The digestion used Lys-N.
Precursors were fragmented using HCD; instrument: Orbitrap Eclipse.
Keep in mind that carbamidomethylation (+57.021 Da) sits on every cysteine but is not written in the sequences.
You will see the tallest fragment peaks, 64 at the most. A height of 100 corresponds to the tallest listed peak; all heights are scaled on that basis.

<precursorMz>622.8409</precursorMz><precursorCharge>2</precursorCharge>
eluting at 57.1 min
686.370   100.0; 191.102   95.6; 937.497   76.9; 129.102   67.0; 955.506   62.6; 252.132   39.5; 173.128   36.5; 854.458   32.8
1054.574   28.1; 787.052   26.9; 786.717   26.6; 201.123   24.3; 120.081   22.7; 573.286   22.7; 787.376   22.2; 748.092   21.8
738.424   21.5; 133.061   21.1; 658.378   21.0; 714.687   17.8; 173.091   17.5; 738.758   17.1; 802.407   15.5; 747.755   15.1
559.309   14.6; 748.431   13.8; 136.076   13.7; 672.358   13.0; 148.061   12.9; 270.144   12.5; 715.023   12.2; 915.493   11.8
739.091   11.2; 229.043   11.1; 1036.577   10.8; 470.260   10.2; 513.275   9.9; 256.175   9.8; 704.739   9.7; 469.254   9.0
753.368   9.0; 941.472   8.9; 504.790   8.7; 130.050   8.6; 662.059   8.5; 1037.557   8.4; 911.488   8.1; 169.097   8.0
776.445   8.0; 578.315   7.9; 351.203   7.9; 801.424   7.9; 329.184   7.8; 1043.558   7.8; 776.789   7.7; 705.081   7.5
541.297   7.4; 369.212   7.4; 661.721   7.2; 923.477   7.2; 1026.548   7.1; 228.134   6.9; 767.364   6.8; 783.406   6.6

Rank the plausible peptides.
KSEVEIPATVTA - very high

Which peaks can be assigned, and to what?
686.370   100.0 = b6; 191.102   95.6 = y2; 937.497   76.9 = b9-18; 129.102   67.0 = ?; 955.506   62.6 = b9; 252.132   39.5 = int(PAT-18); 173.128   36.5 = int(TV-28); 854.458   32.8 = b8
1054.574   28.1 = b10; 787.052   26.9 = ?; 786.717   26.6 = ?; 201.123   24.3 = int(TV); 120.081   22.7 = ?; 573.286   22.7 = b5; 787.376   22.2 = ?; 748.092   21.8 = ?
738.424   21.5 = ?; 133.061   21.1 = ?; 658.378   21.0 = a6; 714.687   17.8 = ?; 173.091   17.5 = y2-18; 738.758   17.1 = ?; 802.407   15.5 = ?; 747.755   15.1 = ?
559.309   14.6 = y6; 748.431   13.8 = ?; 136.076   13.7 = ?; 672.358   13.0 = ?; 148.061   12.9 = ?; 270.144   12.5 = int(PAT); 715.023   12.2 = ?; 915.493   11.8 = ?
739.091   11.2 = ?; 229.043   11.1 = ?; 1036.577   10.8 = ?; 470.260   10.2 = int(PATVT); 513.275   9.9 = ?; 256.175   9.8 = ?; 704.739   9.7 = ?; 469.254   9.0 = b9-18^2
753.368   9.0 = ?; 941.472   8.9 = ?; 504.790   8.7 = ?; 130.050   8.6 = ?; 662.059   8.5 = ?; 1037.557   8.4 = b10-17; 911.488   8.1 = ?; 169.097   8.0 = int(PA)
776.445   8.0 = ?; 578.315   7.9 = b11^2; 351.203   7.9 = ?; 801.424   7.9 = ?; 329.184   7.8 = ?; 1043.558   7.8 = ?; 776.789   7.7 = ?; 705.081   7.5 = ?
541.297   7.4 = y6-18; 369.212   7.4 = int(PATV); 661.721   7.2 = ?; 923.477   7.2 = ?; 1026.548   7.1 = ?; 228.134   6.9 = ?; 767.364   6.8 = ?; 783.406   6.6 = ?

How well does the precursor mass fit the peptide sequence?
Against the calculated m/z of 622.8403, the error is +1.0 ppm.

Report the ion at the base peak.
The annotation at m/z 686.370 is b6, which stands for the first 6 residues (KSEVEI), charge 1+.